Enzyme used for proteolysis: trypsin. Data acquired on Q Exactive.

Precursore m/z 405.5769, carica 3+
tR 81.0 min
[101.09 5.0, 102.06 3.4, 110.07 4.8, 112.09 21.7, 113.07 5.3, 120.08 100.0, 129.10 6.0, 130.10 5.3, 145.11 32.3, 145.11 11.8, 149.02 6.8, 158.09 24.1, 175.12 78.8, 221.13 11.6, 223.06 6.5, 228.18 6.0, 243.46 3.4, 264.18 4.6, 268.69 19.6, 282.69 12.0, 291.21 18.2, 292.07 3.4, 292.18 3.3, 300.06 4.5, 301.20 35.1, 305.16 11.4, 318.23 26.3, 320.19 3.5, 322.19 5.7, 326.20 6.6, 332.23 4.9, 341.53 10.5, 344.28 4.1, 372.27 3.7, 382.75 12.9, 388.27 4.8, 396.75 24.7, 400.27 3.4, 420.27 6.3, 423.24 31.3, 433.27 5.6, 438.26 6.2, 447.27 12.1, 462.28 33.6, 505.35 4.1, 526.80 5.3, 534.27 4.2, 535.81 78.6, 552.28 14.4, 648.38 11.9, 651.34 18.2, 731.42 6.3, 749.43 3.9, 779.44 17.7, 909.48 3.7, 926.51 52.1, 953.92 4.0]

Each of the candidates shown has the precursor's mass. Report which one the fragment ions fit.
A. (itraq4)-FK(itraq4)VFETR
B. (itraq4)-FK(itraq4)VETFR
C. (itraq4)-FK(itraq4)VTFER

Candidate B: (itraq4)-FK(itraq4)VETFR.

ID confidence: 0.99
Explained peaks: 175.12 (y1); 322.19 (y2); 423.24 (y3); 552.28 (y4); 651.34 (y5); 462.28 (y6 2+); 292.18 (b1); 282.69 (b2 2+); 332.23 (b3 2+); 396.75 (b4 2+); 447.27 (b5 2+); 158.09 (y1-NH3); 305.16 (y2-NH3); 534.27 (y4-H2O); 438.26 (b5-H2O 2+); 264.18 (a1); 344.28 (int(K(itraq4)V-CO)); 372.27 (int(K(itraq4)V)); 102.06 (E immonium); 112.09 (R-NH3 immonium); 120.08 (F immonium); 145.11 (tag ion)